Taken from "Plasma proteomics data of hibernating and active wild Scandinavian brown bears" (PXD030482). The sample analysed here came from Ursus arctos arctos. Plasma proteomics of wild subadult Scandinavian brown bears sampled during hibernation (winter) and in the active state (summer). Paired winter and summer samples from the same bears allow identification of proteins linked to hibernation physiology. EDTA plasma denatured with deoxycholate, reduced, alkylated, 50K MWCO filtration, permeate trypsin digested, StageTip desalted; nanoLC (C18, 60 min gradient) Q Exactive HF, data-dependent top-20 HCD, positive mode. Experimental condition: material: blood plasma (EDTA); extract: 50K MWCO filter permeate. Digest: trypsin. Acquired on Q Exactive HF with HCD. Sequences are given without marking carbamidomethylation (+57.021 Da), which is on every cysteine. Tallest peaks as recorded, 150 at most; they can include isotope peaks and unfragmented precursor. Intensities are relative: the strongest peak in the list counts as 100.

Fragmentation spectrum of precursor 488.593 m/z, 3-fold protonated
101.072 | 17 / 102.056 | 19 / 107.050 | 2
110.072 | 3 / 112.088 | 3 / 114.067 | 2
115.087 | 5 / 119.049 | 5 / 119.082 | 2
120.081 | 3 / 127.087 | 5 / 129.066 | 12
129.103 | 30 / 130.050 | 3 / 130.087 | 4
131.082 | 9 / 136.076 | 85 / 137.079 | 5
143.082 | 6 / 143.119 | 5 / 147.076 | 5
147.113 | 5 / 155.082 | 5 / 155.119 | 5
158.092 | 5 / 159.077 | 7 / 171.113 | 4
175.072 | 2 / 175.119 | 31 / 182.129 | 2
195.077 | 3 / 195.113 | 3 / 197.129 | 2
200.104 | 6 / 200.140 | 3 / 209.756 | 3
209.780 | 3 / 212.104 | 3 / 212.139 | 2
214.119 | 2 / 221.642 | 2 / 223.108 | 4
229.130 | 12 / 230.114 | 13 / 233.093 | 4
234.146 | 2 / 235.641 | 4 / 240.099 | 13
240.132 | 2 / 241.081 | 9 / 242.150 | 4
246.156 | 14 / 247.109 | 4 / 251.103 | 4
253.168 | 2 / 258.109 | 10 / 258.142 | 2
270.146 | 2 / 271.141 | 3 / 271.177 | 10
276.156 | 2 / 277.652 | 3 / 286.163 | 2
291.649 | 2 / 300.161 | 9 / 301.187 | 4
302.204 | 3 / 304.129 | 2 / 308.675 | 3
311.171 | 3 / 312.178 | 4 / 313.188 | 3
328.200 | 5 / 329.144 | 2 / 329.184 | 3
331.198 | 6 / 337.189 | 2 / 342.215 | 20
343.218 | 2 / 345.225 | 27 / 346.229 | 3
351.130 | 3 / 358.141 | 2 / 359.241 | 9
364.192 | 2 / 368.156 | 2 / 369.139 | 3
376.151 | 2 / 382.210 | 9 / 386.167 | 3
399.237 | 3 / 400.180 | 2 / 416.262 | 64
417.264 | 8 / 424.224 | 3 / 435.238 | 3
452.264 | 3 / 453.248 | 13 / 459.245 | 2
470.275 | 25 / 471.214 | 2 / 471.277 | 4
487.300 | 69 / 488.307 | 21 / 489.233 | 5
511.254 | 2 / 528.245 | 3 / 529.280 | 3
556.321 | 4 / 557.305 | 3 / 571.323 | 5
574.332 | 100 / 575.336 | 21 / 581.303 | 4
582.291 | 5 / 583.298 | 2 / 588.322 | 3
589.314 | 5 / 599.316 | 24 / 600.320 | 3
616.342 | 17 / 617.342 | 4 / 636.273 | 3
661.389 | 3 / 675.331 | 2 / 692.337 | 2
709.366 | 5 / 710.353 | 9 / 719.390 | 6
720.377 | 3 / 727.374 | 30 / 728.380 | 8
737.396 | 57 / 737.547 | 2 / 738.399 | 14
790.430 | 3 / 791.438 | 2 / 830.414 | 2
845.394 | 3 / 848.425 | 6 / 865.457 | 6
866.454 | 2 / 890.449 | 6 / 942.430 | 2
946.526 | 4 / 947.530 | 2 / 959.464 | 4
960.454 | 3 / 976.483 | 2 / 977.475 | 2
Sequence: KAAAQEQYSAAVAR [confident, 99%]
Molecular formula: C62H102N20O21; Calculated mass: 1462.7528 Da; Bonds covered: 12 of 13; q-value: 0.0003; Order not fixed by the main ion series: K1-A2
Identified fragments: 175.119 is y(1), 246.156 is y(2), 345.225 is y(3), 416.262 is y(4), 574.332 is y(6), 737.396 is y(7), 865.457 is y(8), 200.140 is b(2), 271.177 is b(3), 342.215 is b(4), 470.275 is b(5), 235.641 is b(5)(2+), 599.316 is b(6), 300.161 is b(6)(2+), 727.374 is b(7), 364.192 is b(7)(2+), 977.475 is b(9), 158.092 is y(1)-17, 229.130 is y(2)-17, 328.200 is y(3)-17, 399.237 is y(4)-17, 556.321 is y(6)-18, 557.305 is y(6)-17, 719.390 is y(7)-18, 848.425 is y(8)-17, 424.224 is y(8)-18(2+), 976.483 is y(9)-18, 182.129 is b(2)-18, 253.168 is b(3)-18, 127.087 is b(3)-18(2+), 452.264 is b(5)-18, 453.248 is b(5)-17, 581.303 is b(6)-18, 582.291 is b(6)-17, 291.649 is b(6)-17(2+), 709.366 is b(7)-18, 710.353 is b(7)-17, 959.464 is b(9)-18, 960.454 is b(9)-17, 571.323 is a(6), 115.087 is int. AA-28, 131.082 is int. SA-28, 143.082 is int. AA, 143.119 is int. AV-28, 159.077 is int. SA, 171.113 is int. AV, 200.104 is int. AQ, 212.104 is int. SAA-18, 214.119 is int. AAA, 223.108 is int. YS-28, 230.114 is int. SAA, 233.093 is int. YS-18, 240.099 is int. QE-18, 242.150 is int. AAV, 251.103 is int. YS, 258.109 is int. QE, 271.141 is int. AAQ, 313.188 is int. AAVA, 329.144 is int. AQE, 329.184 is int. SAAV, 368.156 is int. QEQ-18, 386.167 is int. QEQ, 101.072 is Q immonium, 102.056 is E immonium, 112.088 is R-17 immonium, 136.076 is Y immonium, 137.079 is Y immonium 13C, 343.218 is b(4) 13C, 346.229 is y(3) 13C, 417.264 is y(4) 13C, 471.277 is b(5) 13C, 575.336 is y(6) 13C, 583.298 is b(6)-17 13C, 600.320 is b(6) 13C, 728.380 is b(7) 13C, 738.399 is y(7) 13C, 866.454 is y(8) 13C